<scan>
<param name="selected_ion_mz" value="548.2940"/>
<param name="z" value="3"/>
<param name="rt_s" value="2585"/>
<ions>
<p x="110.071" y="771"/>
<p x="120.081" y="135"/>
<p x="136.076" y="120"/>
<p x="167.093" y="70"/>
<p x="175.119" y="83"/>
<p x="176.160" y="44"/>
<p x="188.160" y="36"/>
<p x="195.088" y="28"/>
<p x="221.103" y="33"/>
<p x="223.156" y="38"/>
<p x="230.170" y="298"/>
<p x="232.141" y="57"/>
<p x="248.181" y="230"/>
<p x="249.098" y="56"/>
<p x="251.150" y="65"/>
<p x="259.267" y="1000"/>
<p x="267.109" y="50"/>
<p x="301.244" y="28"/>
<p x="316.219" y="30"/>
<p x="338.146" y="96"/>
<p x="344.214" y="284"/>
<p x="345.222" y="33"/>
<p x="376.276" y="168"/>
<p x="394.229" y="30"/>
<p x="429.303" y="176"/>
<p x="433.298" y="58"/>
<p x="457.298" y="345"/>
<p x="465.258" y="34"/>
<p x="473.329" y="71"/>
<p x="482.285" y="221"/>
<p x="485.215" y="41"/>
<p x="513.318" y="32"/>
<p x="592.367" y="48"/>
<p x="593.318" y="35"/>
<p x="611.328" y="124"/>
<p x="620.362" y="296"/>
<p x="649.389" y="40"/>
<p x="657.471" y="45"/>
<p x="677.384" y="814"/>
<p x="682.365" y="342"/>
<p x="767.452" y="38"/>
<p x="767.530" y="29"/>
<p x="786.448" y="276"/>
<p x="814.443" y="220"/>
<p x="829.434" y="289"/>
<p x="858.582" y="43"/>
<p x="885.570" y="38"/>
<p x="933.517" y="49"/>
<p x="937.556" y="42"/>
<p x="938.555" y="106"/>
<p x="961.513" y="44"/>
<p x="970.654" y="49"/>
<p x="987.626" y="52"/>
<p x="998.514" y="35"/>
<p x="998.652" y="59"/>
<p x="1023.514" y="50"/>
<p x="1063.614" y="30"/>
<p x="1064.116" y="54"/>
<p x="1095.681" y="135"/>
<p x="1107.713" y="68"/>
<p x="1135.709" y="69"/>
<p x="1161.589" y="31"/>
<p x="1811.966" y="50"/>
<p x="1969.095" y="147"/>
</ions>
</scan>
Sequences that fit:
#1 (tmt)-NIYGHFAEHLGR (confidence 0.80)
#2 (tmt)-NLYGHFAEHLGR (confidence 0.15)
Matched peaks for the leading candidate:
110.07 → immonium H
120.08 → immonium F
136.08 → immonium Y
167.09 → GH-CO internal
175.12 → y1+
195.09 → GH internal
223.16 → HL-CO internal
230.17 → whole tag
232.14 → y2+
249.10 → EH-H2O internal
251.15 → HL internal
267.11 → EH internal
316.22 → a1+
338.15 → AEH internal
344.21 → b1+
345.22 → y3+
429.30 → a2+
457.30 → b2+
465.26 → y4-NH3+
482.29 → y4+
485.22 → HFAE internal
592.37 → a3+
593.32 → y5-H2O+
611.33 → y5+
620.36 → b3+
649.39 → a4+
677.38 → b4+
682.37 → y6+
786.45 → a5+
814.44 → b5+
829.43 → y7+
933.52 → a6+
961.51 → b6+
1023.51 → y9+
1161.59 → b8+

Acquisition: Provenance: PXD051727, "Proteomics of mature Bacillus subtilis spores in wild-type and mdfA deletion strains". The origin of the sample is Bacillus subtilis PY79. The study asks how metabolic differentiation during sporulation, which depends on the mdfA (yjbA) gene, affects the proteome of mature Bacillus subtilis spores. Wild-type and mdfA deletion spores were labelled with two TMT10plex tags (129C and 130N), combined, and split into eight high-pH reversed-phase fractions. The sample: strain: PY79; material: mature spores; extract: high pH reversed-phase peptide fraction; fraction: 5. Digest: trypsin. MS used: Orbitrap Fusion.